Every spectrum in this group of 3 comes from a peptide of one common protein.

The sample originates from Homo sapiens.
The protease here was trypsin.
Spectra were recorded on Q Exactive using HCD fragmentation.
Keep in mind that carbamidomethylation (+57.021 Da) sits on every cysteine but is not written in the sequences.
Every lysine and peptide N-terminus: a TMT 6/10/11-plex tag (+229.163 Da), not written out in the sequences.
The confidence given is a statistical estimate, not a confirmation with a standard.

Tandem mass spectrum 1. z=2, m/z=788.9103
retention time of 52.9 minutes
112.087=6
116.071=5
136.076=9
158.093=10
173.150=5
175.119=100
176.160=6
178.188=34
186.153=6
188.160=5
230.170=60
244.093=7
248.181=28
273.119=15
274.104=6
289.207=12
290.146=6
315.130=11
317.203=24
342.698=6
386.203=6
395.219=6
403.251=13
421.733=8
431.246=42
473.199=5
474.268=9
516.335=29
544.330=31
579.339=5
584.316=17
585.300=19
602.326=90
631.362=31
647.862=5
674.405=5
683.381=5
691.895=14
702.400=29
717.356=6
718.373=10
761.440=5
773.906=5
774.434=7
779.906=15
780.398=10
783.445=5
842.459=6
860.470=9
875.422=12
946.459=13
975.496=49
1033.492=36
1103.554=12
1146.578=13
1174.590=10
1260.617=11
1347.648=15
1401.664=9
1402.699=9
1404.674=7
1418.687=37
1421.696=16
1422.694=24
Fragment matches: 175.119 y1+ +R; 290.146 y2+ +D; 474.268 y4+ +AL; 602.326 y5+ +Q; 717.356 y6+ +D; 875.422 y8+ +SA; 946.459 y9+ +A; 1033.492 y10+ +S; 1146.578 y11+ +I; 1260.617 y12+ +N; 317.203 b1+ +S; 431.246 b2+ +N; 544.330 b3+ +I; 631.362 b4+ +S; 702.400 b5+ +A; 860.470 b7+ +SA; 975.496 b8+ +D; 1103.554 b9+ +Q; 1174.590 b10+ +A; 1402.699 b12+ +LD; 158.093 y1-NH3+; 273.119 y2-NH3+; 386.203 y3-NH3+; 584.316 y5-H2O+; 585.300 y5-NH3+; 842.459 b7-H2O+; 289.207 a1+; 403.251 a2+; 516.335 a3+; 674.405 a5+; 779.906 parent-H2O++; 780.398 parent-NH3++; 244.093 int. DQ; 274.104 int. SAD; 315.130 int. ADQ; 112.087 imm. R-NH3; 230.170 whole tag
Candidate sequences:
1. SNISASADQALDR, 99%

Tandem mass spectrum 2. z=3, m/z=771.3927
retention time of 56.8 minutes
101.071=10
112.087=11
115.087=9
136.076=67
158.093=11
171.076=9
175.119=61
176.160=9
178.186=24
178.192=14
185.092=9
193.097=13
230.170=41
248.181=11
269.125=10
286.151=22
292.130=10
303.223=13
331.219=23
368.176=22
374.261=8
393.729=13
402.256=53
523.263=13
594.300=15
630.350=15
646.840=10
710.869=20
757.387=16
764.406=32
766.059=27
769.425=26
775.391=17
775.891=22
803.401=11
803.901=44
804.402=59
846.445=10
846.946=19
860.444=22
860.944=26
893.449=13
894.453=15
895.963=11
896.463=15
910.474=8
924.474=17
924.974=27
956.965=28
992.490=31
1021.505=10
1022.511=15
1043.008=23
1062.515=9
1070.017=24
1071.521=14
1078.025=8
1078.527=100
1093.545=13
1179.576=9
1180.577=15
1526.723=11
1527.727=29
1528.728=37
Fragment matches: 175.119 y1+ +R; 523.263 y4+ +GYQ; 594.300 y5+ +A; 764.406 y7+ +GL; 893.449 y8+ +E; 1021.505 y9+ +Q; 1179.576 y11+ +SA; 1526.723 y14+ +PSY; 331.219 b1+ +T; 402.256 b2+ +A; 630.350 b4+ +PM; 393.729 b5++ +R; 803.401 b13++; 158.093 y1-NH3+; 286.151 y2-NH3+; 769.425 b5-NH3+; 303.223 a1+; 374.261 a2+; 292.130 int. AGY; 101.071 imm. Q; 112.087 imm. R-NH3; 136.076 imm. Y; 230.170 whole tag
Candidate sequences:
1. TAPMRPSYSAQEGLAGYQR, 99%

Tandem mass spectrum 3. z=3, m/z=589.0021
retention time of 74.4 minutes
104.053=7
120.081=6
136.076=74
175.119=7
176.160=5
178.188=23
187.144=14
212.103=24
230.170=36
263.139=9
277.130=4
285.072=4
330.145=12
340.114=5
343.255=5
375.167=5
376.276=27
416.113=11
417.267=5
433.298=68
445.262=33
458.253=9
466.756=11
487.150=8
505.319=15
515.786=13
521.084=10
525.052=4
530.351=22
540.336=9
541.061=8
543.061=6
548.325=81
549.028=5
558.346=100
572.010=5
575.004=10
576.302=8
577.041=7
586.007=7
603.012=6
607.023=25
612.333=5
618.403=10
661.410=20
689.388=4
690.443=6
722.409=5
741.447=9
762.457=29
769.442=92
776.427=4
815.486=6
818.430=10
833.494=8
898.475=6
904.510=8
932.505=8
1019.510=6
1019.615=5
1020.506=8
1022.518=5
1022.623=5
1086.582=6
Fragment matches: 376.276 y1+ +K; 433.298 y2+ +G; 548.325 y3+ +N[Deamidated]; 661.410 y4+ +I; 762.457 y5+ +T; 833.494 y6+ +A; 445.262 b3+ +AGS; 558.346 b4+ +L; 769.442 b6+ +PN; 932.505 b7+ +Y; 815.486 y6-H2O+; 540.336 b4-H2O+; 1086.582 b9-H2O+; 417.267 a3+; 530.351 a4+; 741.447 a6+; 904.510 a7+; 212.103 int. PN; 375.167 int. PNY; 136.076 imm. Y; 230.170 whole tag
Candidate sequences:
1. AGSLPNYATIN[Deamidated]GK, 99%

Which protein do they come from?
Tensin-1 (TNS1, Q9HBL0).